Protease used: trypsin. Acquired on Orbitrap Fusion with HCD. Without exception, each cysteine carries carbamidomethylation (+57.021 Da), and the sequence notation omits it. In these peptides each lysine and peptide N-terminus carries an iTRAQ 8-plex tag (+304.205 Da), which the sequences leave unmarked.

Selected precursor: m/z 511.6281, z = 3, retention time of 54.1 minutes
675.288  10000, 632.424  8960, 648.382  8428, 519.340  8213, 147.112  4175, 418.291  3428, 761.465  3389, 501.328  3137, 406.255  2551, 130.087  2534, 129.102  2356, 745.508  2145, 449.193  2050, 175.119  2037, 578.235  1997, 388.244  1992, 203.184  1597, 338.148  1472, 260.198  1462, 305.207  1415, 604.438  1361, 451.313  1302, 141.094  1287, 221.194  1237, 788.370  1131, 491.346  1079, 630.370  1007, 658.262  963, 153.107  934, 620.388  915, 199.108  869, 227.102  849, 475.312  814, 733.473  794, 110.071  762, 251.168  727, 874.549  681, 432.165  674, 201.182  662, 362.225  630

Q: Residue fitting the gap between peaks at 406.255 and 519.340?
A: The distance between the peaks is 113.085, which fits the residue mass of leucine or isoleucine (L/I), 113.084.

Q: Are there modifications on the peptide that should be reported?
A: The answer is no.

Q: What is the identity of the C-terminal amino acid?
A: Arginine, R.

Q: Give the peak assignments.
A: y(1) at 175.12, y(3) at 449.19, y(4) at 578.24, y(5) at 675.29, y(5)++ at 338.15, y(6) at 788.37, b(1) at 406.26, b(2) at 519.34, b(3) at 632.42, b(4) at 745.51, y(3)-NH3 at 432.17, y(5)-NH3 at 658.26, b(2)-H2O at 501.33, a(2) at 491.35, a(3) at 604.44, int PE-CO at 199.11, int PE at 227.10

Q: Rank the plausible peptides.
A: TLLIIPECNR [99%]

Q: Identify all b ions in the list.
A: b1, b2, b3 and b4.

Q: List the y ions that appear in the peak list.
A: y1, y3, y4, y5 and y6.

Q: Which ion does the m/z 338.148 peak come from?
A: m/z: 338.148 | Ion: y(5)++ | Description: the last 5 residues (PECNR), charge 2+